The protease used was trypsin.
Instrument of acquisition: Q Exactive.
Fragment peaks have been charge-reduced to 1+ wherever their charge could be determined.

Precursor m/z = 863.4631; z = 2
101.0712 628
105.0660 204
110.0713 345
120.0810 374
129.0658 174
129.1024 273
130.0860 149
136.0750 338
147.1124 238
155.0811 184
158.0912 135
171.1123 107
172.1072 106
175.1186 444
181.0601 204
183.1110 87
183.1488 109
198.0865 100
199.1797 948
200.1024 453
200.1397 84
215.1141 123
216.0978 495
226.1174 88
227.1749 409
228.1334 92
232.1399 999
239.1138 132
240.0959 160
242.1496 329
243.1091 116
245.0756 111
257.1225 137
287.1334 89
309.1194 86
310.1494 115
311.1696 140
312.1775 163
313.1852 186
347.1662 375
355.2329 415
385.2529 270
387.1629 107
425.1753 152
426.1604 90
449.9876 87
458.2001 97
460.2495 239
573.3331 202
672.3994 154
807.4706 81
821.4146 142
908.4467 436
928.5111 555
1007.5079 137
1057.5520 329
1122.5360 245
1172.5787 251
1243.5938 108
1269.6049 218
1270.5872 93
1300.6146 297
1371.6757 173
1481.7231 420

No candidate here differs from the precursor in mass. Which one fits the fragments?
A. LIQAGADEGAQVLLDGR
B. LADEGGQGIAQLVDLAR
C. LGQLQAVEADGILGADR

A: LIQAGADEGAQVLLDGR.

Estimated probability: 99%
Fragment matches:
101.0712	immonium Q
129.0658	internal AG
158.0912	y1-NH3
172.1072	internal QA-CO
175.1186	y1
199.1797	a2
200.1024	internal QA
200.1397	internal QV-CO
215.1141	y2-NH3
227.1749	b2
228.1334	internal QV
232.1399	y2
242.1496	internal IQ
245.0756	internal DE
257.1225	internal QAG
313.1852	internal IQA
347.1662	y3
355.2329	b3
460.2495	y4
573.3331	y5
672.3994	y6
908.4467	b10-H2O
928.5111	y9
1057.5520	y10
1172.5787	y11
1371.6757	y14
1481.7231	y15-H2O